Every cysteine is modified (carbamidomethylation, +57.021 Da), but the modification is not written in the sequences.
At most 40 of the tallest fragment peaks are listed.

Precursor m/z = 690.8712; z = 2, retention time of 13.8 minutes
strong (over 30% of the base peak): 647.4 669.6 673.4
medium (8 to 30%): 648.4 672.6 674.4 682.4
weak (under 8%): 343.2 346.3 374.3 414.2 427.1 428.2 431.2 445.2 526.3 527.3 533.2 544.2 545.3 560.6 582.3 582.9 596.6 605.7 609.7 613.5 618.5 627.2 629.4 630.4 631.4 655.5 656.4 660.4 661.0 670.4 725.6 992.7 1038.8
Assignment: RADAAKHLEAGAK[+43.0058], probability 0.25
Fragment annotation: 343.2 b3

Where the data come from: Organism: Bacillus subtilis subsp. subtilis str. 168. Experimental condition: strain: 168 trp+; material: cells; extract: Lys-C digest; method: LTQ Orbitrap Elite, CID. Dissociation method: CID. Expect fragment mass errors of up to 0.5 m/z.